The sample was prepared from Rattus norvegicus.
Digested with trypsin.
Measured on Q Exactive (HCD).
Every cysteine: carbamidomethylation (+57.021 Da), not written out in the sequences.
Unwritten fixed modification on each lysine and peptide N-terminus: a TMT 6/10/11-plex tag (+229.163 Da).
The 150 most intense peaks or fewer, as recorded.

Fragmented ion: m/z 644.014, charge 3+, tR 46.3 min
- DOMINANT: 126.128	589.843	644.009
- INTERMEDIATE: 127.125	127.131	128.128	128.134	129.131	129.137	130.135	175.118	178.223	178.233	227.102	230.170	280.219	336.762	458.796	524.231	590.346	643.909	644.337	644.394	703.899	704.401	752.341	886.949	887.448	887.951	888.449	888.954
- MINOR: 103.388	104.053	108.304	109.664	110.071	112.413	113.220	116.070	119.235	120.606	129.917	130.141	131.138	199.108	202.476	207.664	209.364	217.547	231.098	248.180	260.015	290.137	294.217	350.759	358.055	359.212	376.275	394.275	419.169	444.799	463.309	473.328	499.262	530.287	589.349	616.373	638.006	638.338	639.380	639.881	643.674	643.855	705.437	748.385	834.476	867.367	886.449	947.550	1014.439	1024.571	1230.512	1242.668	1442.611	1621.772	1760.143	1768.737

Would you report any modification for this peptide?
No.

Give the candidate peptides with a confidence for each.
KLSEFDVEMSMR (fairly high)

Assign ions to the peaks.
104.053 immonium M; 126.128 reporter ion; 127.125 reporter ion; 127.131 reporter ion; 128.128 reporter ion; 128.134 reporter ion; 129.131 reporter ion; 129.137 reporter ion; 130.135 reporter ion; 130.141 reporter ion; 131.138 reporter ion; 175.118 y(1); 230.170 cleaved tag; 294.217 b(1)(2+); 350.759 b(2)(2+); 394.275 b(3)(2+); 458.796 b(4)(2+); 524.231 y(4); 589.843 b(6)(2+); 590.346 b(6)(2+)+i; 638.006 precursor-H2O(3+); 638.338 precursor-H2O(3+)+i; 639.380 b(7)(2+); 639.881 b(7)(2+)+i; 644.009 precursor(3+); 703.899 b(8)(2+); 704.401 b(8)(2+)+i; 752.341 y(6); 867.367 y(7); 1014.439 y(8); 1230.512 y(10)